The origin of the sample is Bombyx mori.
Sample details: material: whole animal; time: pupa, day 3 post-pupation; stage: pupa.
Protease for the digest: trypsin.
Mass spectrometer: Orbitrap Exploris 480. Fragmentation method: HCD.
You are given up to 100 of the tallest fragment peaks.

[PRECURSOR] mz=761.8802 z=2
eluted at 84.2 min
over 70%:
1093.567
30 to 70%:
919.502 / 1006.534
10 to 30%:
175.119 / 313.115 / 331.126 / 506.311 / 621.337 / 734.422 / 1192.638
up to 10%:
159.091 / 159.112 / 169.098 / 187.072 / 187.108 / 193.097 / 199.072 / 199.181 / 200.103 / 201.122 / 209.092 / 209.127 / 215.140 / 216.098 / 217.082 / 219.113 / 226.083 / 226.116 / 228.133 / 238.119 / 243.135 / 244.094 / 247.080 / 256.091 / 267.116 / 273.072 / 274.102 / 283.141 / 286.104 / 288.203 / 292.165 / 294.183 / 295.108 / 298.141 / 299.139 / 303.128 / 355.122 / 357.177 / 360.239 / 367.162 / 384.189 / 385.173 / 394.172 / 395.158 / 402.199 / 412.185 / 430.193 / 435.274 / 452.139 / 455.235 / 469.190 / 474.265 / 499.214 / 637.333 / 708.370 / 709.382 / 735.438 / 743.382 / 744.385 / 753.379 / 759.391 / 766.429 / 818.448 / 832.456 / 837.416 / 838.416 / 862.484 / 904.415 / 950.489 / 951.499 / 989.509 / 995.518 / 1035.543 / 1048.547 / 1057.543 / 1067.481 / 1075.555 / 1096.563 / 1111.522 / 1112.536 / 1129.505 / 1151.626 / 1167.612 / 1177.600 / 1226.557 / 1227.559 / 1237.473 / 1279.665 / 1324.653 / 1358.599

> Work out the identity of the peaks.
159.112 is SV-28 internal | 169.098 is SV-18 internal | 175.119 is y1 | 187.072 is GE internal | 187.108 is SV internal | 199.072 is ES-18 internal | 216.098 is a3 | 217.082 is ES internal | 219.113 is AF internal | 226.083 is b3-18 | 244.094 is b3 | 256.091 is GES-18 internal | 274.102 is GES internal | 288.203 is y2 | 303.128 is a4 | 313.115 is b4-18 | 331.126 is b4 | 357.177 is QID internal | 402.199 is a5 | 412.185 is b5-18 | 430.193 is b5 | 435.274 is y3 | 499.214 is b6-18 | 506.311 is y4 | 621.337 is y5 | 734.422 is y6 | 862.484 is y7 | 919.502 is y8 | 989.509 is y9-17 | 1006.534 is y9 | 1075.555 is y10-18 | 1093.567 is y10 | 1192.638 is y11 | 1279.665 is y12

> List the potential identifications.
GGESVSSGQIDAFLR (very high)
Likely interfering peptide: YMDC(+57.02)LEAYGLER (2+), giving 474.265 is y4 | 637.333 is y5 | 708.370 is y6 | 837.416 is y7